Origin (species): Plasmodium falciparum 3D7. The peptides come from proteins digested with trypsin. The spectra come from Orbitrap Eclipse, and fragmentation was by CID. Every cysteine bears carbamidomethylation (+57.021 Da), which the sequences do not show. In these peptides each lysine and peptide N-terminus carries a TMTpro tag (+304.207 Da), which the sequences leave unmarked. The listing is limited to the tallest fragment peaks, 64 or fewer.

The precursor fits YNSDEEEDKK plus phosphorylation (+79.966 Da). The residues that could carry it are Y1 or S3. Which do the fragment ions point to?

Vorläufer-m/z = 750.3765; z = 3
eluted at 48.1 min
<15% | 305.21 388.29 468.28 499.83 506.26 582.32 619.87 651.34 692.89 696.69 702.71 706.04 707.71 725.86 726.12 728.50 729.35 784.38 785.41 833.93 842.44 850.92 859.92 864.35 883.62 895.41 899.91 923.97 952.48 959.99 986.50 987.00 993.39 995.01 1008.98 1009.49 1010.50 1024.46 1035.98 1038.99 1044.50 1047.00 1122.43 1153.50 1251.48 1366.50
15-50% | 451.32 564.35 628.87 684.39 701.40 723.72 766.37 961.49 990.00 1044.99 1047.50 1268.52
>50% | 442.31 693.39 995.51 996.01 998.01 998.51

Position of the modification: S3. Written out: YNS(ph)DEEEDKK. Agreement with b1 at 468.28 and b2 at 582.32 is found for S3 but not for Y1.

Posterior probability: 99%
Explained peaks: cleaved tag = 305.21, y2(2+) = 442.31, y1 = 451.32, b1 = 468.28, y3(2+) = 499.83, y4(2+) = 564.35, b2 = 582.32, y5-H2O(2+) = 619.87, y5(2+) = 628.87, b3-H3PO4 = 651.34, y6-H2O(2+) = 684.39, y6(2+) = 693.39, b4-H3PO4 = 766.37, y8-H3PO4(2+) = 785.41, y9-H3PO4(2+) = 842.44, b9-H3PO4(2+) = 850.92, b4 = 864.35, y2 = 883.62, b5-H3PO4 = 895.41, b9(2+) = 899.91, b5 = 993.39, b6-H3PO4 = 1024.46, b6 = 1122.43, b7-H3PO4 = 1153.50, b7 = 1251.48, b8-H3PO4 = 1268.52, b8 = 1366.50